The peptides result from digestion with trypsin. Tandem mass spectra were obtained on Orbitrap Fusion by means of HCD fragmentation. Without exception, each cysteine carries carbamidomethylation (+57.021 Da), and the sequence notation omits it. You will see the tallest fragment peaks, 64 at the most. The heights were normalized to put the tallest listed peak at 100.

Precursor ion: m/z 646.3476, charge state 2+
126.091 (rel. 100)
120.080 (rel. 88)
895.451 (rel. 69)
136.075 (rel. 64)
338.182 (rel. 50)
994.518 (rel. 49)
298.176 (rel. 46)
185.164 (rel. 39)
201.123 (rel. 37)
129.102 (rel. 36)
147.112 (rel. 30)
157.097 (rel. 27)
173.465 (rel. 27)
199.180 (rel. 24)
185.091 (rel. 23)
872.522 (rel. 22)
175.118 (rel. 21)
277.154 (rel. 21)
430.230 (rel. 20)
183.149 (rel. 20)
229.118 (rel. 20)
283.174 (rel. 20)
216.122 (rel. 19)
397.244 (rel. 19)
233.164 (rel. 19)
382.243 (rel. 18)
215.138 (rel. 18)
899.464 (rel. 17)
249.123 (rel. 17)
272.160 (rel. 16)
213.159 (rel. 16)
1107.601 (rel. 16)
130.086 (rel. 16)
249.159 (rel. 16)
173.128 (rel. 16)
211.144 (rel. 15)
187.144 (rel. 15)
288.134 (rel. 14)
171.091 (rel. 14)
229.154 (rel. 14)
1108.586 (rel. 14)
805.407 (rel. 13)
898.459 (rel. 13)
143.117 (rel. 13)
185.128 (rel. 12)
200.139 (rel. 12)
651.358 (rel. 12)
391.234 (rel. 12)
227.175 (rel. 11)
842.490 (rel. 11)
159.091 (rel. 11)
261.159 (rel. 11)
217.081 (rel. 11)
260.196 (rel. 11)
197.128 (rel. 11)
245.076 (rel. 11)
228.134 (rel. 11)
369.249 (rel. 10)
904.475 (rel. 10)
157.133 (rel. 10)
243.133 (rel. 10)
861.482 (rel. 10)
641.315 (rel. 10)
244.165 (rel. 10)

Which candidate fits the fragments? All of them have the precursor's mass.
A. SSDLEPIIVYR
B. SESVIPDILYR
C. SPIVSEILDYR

C.

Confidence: very high, 99%
Peak identities:
175.12,y1+
338.18,y2+
895.45,y7+
994.52,y8+
1107.60,y9+
185.09,b2+
298.18,b3+
397.24,b4+
157.10,a2+
369.25,a4+
136.08,immonium Y